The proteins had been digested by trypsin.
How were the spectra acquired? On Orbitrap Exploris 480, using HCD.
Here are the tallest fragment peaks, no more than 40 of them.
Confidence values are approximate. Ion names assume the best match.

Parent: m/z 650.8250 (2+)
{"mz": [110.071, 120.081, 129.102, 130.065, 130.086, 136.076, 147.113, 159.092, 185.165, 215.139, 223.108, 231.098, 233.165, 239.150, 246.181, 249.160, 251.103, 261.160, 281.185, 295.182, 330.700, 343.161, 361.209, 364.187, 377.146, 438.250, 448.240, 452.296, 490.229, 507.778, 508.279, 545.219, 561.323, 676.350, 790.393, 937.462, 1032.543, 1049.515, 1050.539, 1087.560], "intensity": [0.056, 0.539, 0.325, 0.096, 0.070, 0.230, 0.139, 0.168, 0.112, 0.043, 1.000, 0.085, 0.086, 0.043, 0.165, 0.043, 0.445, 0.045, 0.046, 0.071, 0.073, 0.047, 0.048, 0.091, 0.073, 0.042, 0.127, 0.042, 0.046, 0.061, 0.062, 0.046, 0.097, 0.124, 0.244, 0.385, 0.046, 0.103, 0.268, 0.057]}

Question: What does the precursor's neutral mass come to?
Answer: Take the m/z, subtract 1.00728, multiply what remains by 2, and you get 1299.635 Da.

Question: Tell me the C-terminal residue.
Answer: Residue: lysine (K).

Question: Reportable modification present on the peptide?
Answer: Negative.

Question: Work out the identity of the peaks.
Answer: 147.113 [y1]; 246.181 [y2]; 361.209 [y3]; 448.240 [y4]; 561.323 [y5]; 676.350 [y6]; 790.393 [y7]; 937.462 [y8]; 1050.539 [y9]; 251.103 [b2]; 364.187 [b3]; 129.102 [y1-H2O]; 130.086 [y1-NH3]; 1032.543 [y9-H2O]; 223.108 [a2]; 233.165 [internal-LF-CO]; 261.160 [internal-LF]; 343.161 [internal-NDL]; 377.146 [internal-FND]; 490.229 [internal-LFND]; 120.081 [immonium F]; 136.076 [immonium Y]

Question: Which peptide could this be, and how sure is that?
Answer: {"SYLFNDLSDVK": "very strong"}

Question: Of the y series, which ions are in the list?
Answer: y1, y2, y3, y4, y5, y6, y7, y8 and y9.